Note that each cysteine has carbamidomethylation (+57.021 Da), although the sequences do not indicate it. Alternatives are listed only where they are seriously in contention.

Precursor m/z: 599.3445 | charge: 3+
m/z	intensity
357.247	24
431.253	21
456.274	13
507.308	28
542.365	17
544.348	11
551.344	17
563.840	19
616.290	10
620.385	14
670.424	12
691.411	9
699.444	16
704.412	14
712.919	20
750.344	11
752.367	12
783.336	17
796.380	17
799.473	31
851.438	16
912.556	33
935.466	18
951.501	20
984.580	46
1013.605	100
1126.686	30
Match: EELGQLITLEQGKPLK, almost certain, 99%
Calculated monoisotopic mass: 1795.0091 Da | Error: +1.4 ppm | Share of listed intensity explained: 58% | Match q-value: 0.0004 | Precursor neutral mass: 1795.012 Da | Residues the ladder does not order: E1-L3, G4-Q5, G12-K13, P14-K16
Peak assignments: 357.247 [y3], 542.365 [y5], 670.424 [y6], 799.473 [y7], 912.556 [y8], 1013.605 [y9], 507.308 [y9(2+)], 1126.686 [y10], 563.840 [y10(2+)], 620.385 [y11(2+)], 712.919 [y13(2+)], 704.412 [y13-17(2+)]

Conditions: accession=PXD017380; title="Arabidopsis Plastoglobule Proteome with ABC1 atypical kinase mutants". The sample was taken from Arabidopsis thaliana. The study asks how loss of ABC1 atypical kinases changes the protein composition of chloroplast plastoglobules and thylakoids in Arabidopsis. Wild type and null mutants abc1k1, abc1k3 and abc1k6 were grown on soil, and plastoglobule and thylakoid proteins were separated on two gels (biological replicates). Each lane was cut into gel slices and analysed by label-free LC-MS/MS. Conditions of this sample: strain: Col-0; time: 2.5 weeks growth; medium: soil, 16 hour photoperiod. Digestion enzyme: trypsin. MS used: Q Exactive.